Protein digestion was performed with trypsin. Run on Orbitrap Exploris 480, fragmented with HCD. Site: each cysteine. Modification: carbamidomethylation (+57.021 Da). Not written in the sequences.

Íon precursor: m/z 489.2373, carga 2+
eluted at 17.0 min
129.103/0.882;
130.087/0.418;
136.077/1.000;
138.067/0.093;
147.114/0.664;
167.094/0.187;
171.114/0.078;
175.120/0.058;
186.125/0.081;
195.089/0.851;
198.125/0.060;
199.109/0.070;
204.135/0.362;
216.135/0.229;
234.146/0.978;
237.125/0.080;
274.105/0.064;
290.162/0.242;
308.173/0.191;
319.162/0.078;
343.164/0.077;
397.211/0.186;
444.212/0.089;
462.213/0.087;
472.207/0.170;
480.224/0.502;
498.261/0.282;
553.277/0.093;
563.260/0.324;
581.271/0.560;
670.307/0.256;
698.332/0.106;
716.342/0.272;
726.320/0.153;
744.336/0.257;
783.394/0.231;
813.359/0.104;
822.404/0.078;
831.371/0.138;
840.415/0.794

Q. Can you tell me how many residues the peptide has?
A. 9 residues long.

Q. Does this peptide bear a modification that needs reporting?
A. No, none.

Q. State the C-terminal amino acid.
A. Lysine (K).

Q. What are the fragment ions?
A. y1 = 147.114; y2 = 234.146; y3 = 397.211; y4 = 498.261; y6 = 670.307; y7 = 783.394; y8 = 840.415; b2 = 195.089; b3 = 308.173; b5 = 480.224; b6 = 581.271; b7 = 744.336; b8 = 831.371; y1-H2O = 129.103; y1-NH3 = 130.087; y2-H2O = 216.135; y8-H2O = 822.404; b3-H2O = 290.162; b5-H2O = 462.213; b6-H2O = 563.260; b7-H2O = 726.320; b8-H2O = 813.359; a2 = 167.094; a6 = 553.277; a7 = 716.342; int(GL) = 171.114; int(GDT) = 274.105; int(GLGD) = 343.164; imm Y = 136.077

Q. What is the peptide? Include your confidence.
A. HGLGDTYSK
Assignment confidence: 0.99

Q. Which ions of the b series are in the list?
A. b2, b3, b5, b6, b7 and b8.